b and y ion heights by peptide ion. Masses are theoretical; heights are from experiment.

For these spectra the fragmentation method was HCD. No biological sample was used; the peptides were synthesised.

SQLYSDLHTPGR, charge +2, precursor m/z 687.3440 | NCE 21
- 175.1190:2.7 y1
- 216.0979:51.7 b2
- 329.1932:86.0 y3
- 430.2408:38.6 y4
- 441.7250:2.6 y8(2+)
- 492.2453:9.0 b4
- 523.2511:23.4 b9(2+)
- 523.2567:23.4 y9(2+)
- 567.2997:25.5 y5
- 579.7988:52.6 y10(2+)
- 643.8280:4.3 y11(2+)
- 680.3839:17.9 y6
- 694.3043:7.3 b6
- 795.4108:14.0 y7
- 807.3883:6.3 b7
- 882.4428:41.9 y8
- 944.4472:27.9 b8
- 1045.4949:100.0 b9
- 1045.5061:100.0 y9
- 1158.5902:31.4 y10

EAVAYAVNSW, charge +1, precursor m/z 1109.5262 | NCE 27
- 201.0870:6.3 b2
- 205.0972:3.7 y1
- 292.1292:9.3 y2
- 300.1554:17.6 b3
- 371.1925:29.5 b4
- 406.1721:9.7 y3
- 505.2405:6.1 y4
- 534.2559:31.7 b5
- 576.2776:8.1 y5
- 605.2930:100.0 b6
- 704.3614:27.5 b7
- 739.3409:9.9 y6
- 810.3781:3.0 y7
- 818.4043:7.8 b8
- 905.4363:11.8 b9

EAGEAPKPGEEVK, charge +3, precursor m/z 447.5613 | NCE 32
- 147.1128:34.2 y1
- 201.0870:8.1 b2
- 246.1812:20.7 y2
- 258.1085:15.6 b3
- 329.6740:8.5 y6(2+)
- 393.7214:12.6 y7(2+)
- 442.2478:33.0 y8(2+)
- 477.7664:45.8 y9(2+)
- 542.2877:3.4 y10(2+)
- 561.2878:3.6 y5
- 570.7984:23.8 y11(2+)
- 606.3170:7.1 y12(2+)
- 658.3406:100.0 y6
- 786.4356:11.2 y7
- 883.4883:11.1 y8

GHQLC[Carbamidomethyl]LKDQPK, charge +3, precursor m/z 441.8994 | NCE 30
- 147.1128:63.2 y1
- 195.0876:100.0 b2
- 244.1292:7.0 y4(2+)
- 244.1656:41.3 y2
- 323.1462:28.7 b3
- 436.2303:49.4 b4
- 476.7371:17.1 b8(2+)
- 487.2511:29.2 y4
- 501.2761:28.7 y8(2+)
- 540.7664:18.0 b9(2+)
- 565.3054:39.5 y9(2+)
- 596.2609:21.1 b5
- 615.3461:36.3 y5
- 709.3450:16.0 b6
- 728.4301:24.1 y6
- 888.4608:14.2 y7

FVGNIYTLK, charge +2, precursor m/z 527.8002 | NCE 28
- 147.1128:3.0 y1
- 247.1441:23.1 b2
- 260.1969:2.8 y2
- 304.1656:2.1 b3
- 361.2445:6.4 y3
- 376.2211:0.1 y6(2+)
- 404.7318:0.1 y7(2+)
- 418.2085:1.2 b4
- 454.2660:1.8 y8(2+)
- 524.3079:8.4 y4
- 637.3920:3.8 y5
- 694.3559:0.2 b6
- 751.4349:4.0 y6
- 795.4036:0.1 b7
- 808.4564:100.0 y7
- 907.5247:10.1 y8